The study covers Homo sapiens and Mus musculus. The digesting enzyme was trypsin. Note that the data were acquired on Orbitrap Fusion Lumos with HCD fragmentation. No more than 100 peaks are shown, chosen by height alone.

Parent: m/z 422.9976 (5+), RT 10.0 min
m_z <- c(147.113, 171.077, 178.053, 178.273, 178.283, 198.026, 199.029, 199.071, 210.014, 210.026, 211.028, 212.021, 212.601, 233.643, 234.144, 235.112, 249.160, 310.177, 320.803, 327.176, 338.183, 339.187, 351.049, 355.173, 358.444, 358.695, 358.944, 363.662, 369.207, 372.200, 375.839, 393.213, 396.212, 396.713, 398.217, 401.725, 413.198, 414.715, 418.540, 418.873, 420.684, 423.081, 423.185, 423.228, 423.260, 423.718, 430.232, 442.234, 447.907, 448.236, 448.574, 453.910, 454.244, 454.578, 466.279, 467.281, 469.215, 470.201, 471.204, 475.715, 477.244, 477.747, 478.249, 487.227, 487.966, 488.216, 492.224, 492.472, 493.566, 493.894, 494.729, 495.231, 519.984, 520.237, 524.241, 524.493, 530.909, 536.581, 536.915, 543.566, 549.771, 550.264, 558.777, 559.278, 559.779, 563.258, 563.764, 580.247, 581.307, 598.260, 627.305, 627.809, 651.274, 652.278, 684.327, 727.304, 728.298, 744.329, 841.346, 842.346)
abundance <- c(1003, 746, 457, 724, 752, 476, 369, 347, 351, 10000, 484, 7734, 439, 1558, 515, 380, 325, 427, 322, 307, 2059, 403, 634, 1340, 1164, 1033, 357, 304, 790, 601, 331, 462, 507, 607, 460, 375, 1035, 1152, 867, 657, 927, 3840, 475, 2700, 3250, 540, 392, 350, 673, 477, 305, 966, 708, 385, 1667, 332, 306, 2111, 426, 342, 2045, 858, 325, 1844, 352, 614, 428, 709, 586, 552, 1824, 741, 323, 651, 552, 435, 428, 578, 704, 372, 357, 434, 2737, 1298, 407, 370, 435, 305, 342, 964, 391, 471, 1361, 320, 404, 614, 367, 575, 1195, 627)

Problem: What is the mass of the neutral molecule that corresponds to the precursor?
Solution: It comes to 2109.952 Da, via (m/z − 1.00728) × 5.

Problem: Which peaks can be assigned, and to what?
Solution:
  147.113 y1
  466.279 y3
  233.643 y3++
  581.307 y4
  369.207 y5++
  477.244 y7++
  558.777 y8++
  627.305 y9++
  418.540 y9+++
  684.327 y10++
  372.200 b3
  487.227 b4
  744.329 b6
  549.771 y8-H2O++
  550.264 y8-NH3++
  199.071 b2-NH3
  355.173 b3-NH3
  469.215 b4-H2O
  470.201 b4-NH3
  235.112 b4-H2O++
  598.260 b5-NH3
  727.304 b6-NH3
  363.662 b6-H2O++
  841.346 b7-NH3
  420.684 b7-H2O++
  234.144 y3++ isotope
  418.873 y9+++ isotope
  467.281 y3 isotope
  471.204 b4-NH3 isotope
  477.747 y7++ isotope
  478.249 y7++ 2nd isotope
  559.278 y8++ isotope
  559.779 y8++ 2nd isotope
  627.809 y9++ isotope
  842.346 b7-NH3 isotope

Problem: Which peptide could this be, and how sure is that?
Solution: QSRDQENHYTDRDYRK (prob. 99%)

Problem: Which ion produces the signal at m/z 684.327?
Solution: The ion at m/z 684.327 is y10++, corresponding to the last 10 residues (NHYTDRDYRK), charge 2+.

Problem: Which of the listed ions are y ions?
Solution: y1, y3, y4, y5, y7, y8, y9 and y10.

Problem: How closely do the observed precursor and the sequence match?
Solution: By calculation the m/z is 422.9988, which means an error of -2.8 ppm.

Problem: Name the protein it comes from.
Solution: Nuclear speckle splicing regulatory protein 1 (NSRP1, Q9H0G5, Homo sapiens), residues 324 to 339.